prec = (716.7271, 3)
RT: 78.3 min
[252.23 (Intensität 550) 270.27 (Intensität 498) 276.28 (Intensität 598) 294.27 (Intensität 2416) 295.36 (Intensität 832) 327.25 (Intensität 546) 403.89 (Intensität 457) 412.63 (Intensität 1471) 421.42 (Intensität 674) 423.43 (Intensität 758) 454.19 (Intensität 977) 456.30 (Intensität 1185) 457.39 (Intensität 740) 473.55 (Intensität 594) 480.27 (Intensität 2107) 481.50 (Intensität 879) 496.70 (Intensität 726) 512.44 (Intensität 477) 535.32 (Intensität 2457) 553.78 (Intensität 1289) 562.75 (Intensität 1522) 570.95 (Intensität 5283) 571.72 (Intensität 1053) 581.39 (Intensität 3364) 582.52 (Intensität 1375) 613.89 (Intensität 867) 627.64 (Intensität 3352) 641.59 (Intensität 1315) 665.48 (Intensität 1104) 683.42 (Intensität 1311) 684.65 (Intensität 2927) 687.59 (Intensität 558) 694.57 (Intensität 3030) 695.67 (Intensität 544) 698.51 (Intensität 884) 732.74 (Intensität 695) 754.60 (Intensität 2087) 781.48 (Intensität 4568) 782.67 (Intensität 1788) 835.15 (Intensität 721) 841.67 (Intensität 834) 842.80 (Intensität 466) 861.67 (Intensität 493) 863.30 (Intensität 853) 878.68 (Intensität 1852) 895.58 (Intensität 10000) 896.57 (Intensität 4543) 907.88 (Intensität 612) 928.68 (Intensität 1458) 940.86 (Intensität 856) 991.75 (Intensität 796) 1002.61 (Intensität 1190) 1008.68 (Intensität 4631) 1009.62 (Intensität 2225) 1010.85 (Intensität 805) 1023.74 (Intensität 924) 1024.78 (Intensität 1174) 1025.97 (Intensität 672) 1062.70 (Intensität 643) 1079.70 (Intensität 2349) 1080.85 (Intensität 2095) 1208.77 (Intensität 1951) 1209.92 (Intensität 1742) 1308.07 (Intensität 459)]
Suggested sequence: MHTAVKLNEVIVNKSHEAK (0.70); else something unlisted (0.30)
Observed mass: 2147.159 Da
Fragment matches:
m/z 684.65: y12(2+)
m/z 940.86: y17(2+)
m/z 781.48: b7
m/z 895.58: b8
m/z 562.75: y10(2+) or b10(2+)
m/z 627.64: y11(2+) or y17(3+)
m/z 782.67: b7 isotope
m/z 896.57: b8 isotope

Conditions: Digestion of the proteins employed trypsin. Fragments were measured at unit resolution, so match them within 0.5 m/z.